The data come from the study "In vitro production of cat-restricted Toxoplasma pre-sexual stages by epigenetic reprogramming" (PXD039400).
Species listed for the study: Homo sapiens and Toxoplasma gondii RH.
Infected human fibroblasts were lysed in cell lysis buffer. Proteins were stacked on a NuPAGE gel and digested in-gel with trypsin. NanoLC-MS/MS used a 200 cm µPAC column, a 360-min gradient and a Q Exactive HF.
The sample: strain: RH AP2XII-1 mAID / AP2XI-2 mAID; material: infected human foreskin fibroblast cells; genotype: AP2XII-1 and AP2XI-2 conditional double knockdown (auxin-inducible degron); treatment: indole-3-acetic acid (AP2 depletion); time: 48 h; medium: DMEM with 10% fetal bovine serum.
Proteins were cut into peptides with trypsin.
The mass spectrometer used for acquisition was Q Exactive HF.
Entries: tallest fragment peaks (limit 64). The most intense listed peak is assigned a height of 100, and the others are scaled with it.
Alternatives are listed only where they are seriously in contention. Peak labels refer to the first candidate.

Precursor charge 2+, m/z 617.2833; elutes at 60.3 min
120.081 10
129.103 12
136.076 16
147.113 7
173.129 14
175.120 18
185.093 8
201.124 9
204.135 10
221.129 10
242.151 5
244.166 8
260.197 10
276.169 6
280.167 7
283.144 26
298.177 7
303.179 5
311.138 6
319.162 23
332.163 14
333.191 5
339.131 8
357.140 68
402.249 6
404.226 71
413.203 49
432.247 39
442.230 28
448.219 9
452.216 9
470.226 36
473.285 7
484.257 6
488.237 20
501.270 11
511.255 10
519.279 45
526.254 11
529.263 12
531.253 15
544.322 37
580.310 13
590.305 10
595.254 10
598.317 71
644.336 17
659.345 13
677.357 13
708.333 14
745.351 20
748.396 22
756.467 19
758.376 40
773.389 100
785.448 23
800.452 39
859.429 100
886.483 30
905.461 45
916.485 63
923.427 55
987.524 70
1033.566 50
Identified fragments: 175.120 y(1), 333.191 y(3), 448.219 y(4), 595.254 y(5), 708.333 y(6), 923.427 y(8), 311.138 b(2), 531.253 y(5)-CH4SO, 644.336 y(6)-CH4SO, 859.429 y(8)-CH4SO, 283.144 a(2), 120.081 immonium F, 136.076 immonium Y
Candidates: {"YFTNLM(ox)DASR": "90%"}
Formula: C53H80N14O18S; Mass error: +2.0 ppm; Matched intensity: 19%; Source protein: phosphoglucomutase (alpha-D-glucose-1,6-bisphosphate-dependent) (BN1205_033350, A0A0F7USE7); Residues: 399-408; Order not shown by the fragments: Y1-F2, T3-N4, A8-S9